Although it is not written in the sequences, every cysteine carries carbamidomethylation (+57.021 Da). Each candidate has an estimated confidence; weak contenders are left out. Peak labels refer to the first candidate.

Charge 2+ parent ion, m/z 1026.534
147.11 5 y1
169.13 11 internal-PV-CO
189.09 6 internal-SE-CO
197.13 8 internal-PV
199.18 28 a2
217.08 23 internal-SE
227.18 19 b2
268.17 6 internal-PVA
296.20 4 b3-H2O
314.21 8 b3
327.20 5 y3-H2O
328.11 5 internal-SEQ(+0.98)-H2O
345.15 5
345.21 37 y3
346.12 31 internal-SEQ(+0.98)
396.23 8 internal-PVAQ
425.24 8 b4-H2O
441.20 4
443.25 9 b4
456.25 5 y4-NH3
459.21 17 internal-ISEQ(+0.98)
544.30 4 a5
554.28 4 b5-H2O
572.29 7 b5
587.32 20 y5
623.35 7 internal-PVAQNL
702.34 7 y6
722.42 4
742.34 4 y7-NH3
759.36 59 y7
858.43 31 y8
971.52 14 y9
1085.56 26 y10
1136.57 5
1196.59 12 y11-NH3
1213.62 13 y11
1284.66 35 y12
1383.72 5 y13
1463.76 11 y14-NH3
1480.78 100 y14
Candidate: LISEQ(+0.98)PVAQNLVGDNQPTK (almost certain)
PTMs: deamidation on Q5 | Theoretical neutral mass: 2051.0535 Da | Explained intensity: 97% | Cleavages seen: 15 of 18 | Source protein: Variant surface glycoprotein MITAT 1.2 (P26332) | Observed mass: 2051.053 Da | Residues the ladder does not order: N15-Q16, P17-T18

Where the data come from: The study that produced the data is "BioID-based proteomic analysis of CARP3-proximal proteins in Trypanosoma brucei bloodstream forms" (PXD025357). Species sampled: Trypanosoma brucei. Enzymatic digestion was performed using trypsin. Spectrometer: Q Exactive. Processing: isotope clusters collapsed and converted to charge 1; other peaks left as measured.